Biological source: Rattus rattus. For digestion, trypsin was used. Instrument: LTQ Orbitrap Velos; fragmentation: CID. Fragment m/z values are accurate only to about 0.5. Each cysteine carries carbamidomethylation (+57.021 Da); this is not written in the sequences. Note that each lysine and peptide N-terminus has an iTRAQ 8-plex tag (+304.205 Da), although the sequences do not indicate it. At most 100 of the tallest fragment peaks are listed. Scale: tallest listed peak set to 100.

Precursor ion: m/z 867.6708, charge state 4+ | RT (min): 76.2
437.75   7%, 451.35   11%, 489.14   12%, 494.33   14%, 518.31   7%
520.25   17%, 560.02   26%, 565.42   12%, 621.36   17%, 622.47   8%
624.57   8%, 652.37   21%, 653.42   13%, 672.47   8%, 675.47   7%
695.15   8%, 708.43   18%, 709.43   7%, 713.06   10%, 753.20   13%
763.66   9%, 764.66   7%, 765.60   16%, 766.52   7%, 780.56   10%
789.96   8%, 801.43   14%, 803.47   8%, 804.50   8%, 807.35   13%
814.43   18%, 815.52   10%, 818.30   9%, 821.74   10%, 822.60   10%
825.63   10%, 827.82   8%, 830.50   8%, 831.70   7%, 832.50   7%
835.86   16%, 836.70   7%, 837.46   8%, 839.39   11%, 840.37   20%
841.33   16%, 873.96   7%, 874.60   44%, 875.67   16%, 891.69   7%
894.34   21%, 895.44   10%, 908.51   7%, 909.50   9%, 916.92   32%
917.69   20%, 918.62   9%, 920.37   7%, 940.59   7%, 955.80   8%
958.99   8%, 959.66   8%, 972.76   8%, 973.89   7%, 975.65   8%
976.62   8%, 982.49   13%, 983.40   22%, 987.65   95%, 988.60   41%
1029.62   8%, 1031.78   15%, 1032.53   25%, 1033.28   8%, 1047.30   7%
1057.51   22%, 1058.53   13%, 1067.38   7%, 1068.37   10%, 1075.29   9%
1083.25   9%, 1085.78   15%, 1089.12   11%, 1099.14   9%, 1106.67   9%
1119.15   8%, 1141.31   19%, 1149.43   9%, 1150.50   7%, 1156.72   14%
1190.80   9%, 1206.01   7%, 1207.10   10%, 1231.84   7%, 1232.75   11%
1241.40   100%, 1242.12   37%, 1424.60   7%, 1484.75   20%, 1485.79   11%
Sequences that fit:
1. ALADAQIPYSAVEQACVGYVYGESTCGQR (0.99)
Error: +2.9 ppm
Intensity explained: 36%
Backbone bonds with an ion: 12 of 28
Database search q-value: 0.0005
From protein: Sterol carrier protein 2 (Scp2, A6JYU0)
Position in protein: 46-74
Neutral mass: 3466.654 Da
Peak annotations:
520.25	y4
621.36	y5
622.47	y5 iso1
675.47	b4
708.43	y6
709.43	y6 iso1
837.46	y7
874.60	b6
875.67	b6 iso1
894.34	y8
895.44	y8 iso1
916.92	b15^2
959.66	a7
982.49	y17^2
987.65	b7
988.60	b7 iso1
1057.51	y9
1058.53	y9 iso1
1075.29	b18^2
1241.40	y22^2